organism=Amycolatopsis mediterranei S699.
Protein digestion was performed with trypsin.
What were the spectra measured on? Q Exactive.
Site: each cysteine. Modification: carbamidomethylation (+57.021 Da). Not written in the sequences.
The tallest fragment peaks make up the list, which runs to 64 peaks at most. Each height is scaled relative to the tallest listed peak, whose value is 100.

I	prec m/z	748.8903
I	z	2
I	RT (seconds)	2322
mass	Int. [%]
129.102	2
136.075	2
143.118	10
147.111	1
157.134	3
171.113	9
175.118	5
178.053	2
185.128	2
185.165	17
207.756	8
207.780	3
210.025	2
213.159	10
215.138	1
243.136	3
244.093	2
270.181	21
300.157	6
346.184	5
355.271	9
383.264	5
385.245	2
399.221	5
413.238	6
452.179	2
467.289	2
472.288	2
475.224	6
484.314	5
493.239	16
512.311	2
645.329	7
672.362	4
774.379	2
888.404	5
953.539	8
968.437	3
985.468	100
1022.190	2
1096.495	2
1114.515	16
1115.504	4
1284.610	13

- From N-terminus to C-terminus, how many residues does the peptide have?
  15 residues.

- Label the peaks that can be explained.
  175.118 → y1
346.184 → y3
475.224 → y4
645.329 → y6
774.379 → y7
888.404 → y9
985.468 → y10
493.239 → y10(2+)
1114.515 → y11
1284.610 → y13
213.159 → b2
270.181 → b3
383.264 → b4
512.311 → b5
968.437 → y10-NH3
1096.495 → y11-H2O
185.165 → a2
355.271 → a4
484.314 → a5
143.118 → int GL-CO
171.113 → int GL
215.138 → int LE-CO
243.136 → int LE
244.093 → int GGE
300.157 → int GLE
399.221 → int VGLE

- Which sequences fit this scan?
  LVGLEPGGEGIEGNR
ID confidence: secure, 99%
Next best: none in contention

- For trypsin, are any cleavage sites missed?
  Count: 0.

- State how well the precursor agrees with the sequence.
  By calculation the m/z is 748.8888, which means an error of +2.0 ppm.

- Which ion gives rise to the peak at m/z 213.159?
  m/z 213.159 is due to b2, that is, the first 2 residues (LV), charge 1+.

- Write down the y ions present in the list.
  y1, y3, y4, y6, y7, y9, y10, y11 and y13.